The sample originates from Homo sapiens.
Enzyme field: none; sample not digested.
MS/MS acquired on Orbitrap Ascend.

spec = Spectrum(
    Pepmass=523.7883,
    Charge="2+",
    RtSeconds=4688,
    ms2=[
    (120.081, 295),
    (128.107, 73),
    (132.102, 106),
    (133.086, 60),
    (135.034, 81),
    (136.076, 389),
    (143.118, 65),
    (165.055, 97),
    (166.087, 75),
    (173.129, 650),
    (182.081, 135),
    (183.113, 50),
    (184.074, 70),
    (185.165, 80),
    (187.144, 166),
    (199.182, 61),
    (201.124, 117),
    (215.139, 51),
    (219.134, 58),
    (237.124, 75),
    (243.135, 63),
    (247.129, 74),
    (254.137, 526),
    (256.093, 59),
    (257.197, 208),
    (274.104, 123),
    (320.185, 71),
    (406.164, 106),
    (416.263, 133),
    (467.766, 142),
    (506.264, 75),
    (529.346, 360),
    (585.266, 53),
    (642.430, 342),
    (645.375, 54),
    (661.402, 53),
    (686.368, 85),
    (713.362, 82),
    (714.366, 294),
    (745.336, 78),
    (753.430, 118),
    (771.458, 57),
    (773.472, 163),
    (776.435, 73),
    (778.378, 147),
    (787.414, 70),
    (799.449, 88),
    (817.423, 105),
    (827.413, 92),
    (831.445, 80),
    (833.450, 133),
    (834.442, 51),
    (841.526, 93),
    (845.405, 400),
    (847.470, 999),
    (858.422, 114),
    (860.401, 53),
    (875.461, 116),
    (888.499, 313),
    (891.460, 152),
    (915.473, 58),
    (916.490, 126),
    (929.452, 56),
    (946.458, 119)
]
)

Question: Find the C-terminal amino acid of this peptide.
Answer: Leucine or isoleucine [L/I].

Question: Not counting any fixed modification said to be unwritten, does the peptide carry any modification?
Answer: No, none to report.

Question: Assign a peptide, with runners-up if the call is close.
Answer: ASDMLIRQL (99%)

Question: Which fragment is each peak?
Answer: 529.346 y4, 642.430 y5, 888.499 y7, 773.472 y6, 416.263 y3, 274.104 b3, 132.102 y1, 787.414 b7, 243.135 y2-NH3, 256.093 b3-H2O, 915.473 b8
Probably co-isolated: SIADRPLYL, 2+, precursor 524.30. Ions: 201.124 b2, 661.402 y5, 753.430 b7, 776.435 y6, 847.470 y7, 916.490 b8